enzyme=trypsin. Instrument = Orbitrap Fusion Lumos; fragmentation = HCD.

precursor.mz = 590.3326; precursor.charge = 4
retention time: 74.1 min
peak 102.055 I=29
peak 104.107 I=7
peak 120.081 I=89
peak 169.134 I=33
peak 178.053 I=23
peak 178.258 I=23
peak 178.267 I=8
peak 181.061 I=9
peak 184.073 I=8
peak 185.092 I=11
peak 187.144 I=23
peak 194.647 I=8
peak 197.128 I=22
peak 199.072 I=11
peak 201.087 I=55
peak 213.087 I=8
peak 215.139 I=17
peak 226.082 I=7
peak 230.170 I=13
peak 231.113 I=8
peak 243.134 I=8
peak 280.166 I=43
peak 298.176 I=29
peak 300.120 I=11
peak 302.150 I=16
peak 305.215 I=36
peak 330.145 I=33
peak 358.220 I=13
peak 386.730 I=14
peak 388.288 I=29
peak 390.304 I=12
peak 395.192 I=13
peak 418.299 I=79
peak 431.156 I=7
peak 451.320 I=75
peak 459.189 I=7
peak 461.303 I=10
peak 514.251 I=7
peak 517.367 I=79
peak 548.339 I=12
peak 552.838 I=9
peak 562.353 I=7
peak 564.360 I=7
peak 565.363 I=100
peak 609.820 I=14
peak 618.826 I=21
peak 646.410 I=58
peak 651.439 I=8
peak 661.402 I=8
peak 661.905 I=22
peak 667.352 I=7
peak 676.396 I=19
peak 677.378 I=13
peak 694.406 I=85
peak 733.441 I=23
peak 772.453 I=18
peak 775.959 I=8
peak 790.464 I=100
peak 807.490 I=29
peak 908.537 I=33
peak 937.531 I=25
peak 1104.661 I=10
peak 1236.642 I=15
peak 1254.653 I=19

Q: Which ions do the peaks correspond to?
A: {"451.320": "y1", "565.363": "y2", "694.406": "y3", "807.490": "y4", "908.537": "y5", "1104.661": "y7", "552.838": "y7 2+", "418.299": "b1", "517.367": "b2", "646.410": "b3", "733.441": "b4", "790.464": "b5", "937.531": "b6", "1254.653": "b9", "548.339": "y2-NH3", "676.396": "y3-H2O", "677.378": "y3-NH3", "772.453": "b5-H2O", "1236.642": "b9-H2O", "390.304": "a1", "169.134": "internal PV-CO", "185.092": "internal DP-CO", "187.144": "internal TI-CO", "197.128": "internal PV", "213.087": "internal DP", "215.139": "internal TI", "243.134": "internal IE", "280.166": "internal PVT-H2O", "298.176": "internal PVT", "102.055": "immonium E", "120.081": "immonium F", "305.215": "whole tag"}

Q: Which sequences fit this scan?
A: [+304.2071]-LVESGFTTDPVTIENK[+304.2071]
Conf.: confident